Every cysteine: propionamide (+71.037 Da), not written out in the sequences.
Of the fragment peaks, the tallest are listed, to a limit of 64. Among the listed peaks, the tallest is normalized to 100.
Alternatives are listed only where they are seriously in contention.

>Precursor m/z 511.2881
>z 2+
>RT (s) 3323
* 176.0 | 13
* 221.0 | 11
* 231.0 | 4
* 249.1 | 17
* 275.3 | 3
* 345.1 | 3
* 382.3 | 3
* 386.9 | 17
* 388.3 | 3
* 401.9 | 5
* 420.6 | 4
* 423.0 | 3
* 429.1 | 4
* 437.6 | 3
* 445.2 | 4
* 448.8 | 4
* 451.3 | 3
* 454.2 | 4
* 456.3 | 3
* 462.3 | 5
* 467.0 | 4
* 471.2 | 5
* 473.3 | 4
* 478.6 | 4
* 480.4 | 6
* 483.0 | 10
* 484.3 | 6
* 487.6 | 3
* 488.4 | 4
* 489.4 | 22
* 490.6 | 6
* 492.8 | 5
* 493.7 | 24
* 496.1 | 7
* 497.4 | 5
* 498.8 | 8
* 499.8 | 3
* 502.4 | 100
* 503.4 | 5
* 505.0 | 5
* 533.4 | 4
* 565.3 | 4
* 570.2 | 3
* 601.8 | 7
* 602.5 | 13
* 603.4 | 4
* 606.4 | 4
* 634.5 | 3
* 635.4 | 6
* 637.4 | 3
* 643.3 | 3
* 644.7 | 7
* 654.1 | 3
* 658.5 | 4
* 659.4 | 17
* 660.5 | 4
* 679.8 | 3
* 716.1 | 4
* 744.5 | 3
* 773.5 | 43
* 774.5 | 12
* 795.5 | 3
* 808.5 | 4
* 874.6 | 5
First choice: FTNGLTLGAK
Est. probability: 99%
Modified residues: none
Elemental formula: C46H76N12O14
Explained intensity: 53%
Protein's organism: Homo sapiens
Residues whose order the peaks leave open: G8-K10
Marked peaks: [(221.0, "a2"), (249.1, "b2"), (275.3, "y3"), (345.1, "b3-18"), (388.3, "y4"), (489.4, "y5"), (490.6, "y5 isotope"), (502.4, "precursor-18(2+)"), (533.4, "b5"), (602.5, "y6"), (603.4, "y6 isotope"), (606.4, "a6"), (634.5, "b6"), (659.4, "y7"), (660.5, "y7 isotope"), (773.5, "y8"), (774.5, "y8 isotope"), (874.6, "y9")]

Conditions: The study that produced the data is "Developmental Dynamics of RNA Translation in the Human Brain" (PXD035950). Organism: Homo sapiens. Recorded for this sample: material: neurons. Proteolysis was carried out with trypsin. Fragmentation: CID; instrument: LTQ Orbitrap Velos. Fragment masses are of low resolution, good to about 0.5 m/z.